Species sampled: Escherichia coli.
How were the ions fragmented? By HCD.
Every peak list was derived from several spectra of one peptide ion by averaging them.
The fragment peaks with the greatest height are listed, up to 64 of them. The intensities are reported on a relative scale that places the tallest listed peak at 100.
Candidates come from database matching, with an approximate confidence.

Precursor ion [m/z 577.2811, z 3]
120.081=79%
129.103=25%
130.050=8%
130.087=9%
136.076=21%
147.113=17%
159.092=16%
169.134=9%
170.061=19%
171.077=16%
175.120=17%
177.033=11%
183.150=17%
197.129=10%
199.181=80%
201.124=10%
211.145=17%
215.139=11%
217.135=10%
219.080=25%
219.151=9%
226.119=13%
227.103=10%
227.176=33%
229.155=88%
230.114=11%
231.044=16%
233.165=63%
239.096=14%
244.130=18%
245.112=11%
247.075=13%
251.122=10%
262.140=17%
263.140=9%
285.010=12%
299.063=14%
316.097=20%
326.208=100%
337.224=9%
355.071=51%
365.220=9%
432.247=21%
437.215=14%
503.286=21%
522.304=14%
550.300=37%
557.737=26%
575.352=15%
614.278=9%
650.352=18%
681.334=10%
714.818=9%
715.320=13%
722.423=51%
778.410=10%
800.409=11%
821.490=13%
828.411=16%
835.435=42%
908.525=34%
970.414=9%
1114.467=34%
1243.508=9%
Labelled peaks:
147.11 → y1+
262.14 → y2+
432.25 → y4+
503.29 → y5+
650.35 → y6+
778.41 → y8+
835.44 → y9+
1243.51 → y10+
227.18 → b2+
129.10 → y1-H2O+
130.09 → y1-NH3+
244.13 → y2-H2O+
245.11 → y2-NH3+
199.18 → a2+
120.08 → imm F
First choice: ILFIC(gsh)GGAFAGLDK
Est. probability: 99%
Modified residues: glutathionylation on C5
Elemental formula: C77H120N18O23S2
Calculated mass: 1728.8215 Da
Share of listed intensity explained: 29%
Protein match: ATP-dependent Clp protease ATP-binding subunit ClpX (clpX, P0A6H1)
Protein positions: 243-256
Protein's organism: Escherichia coli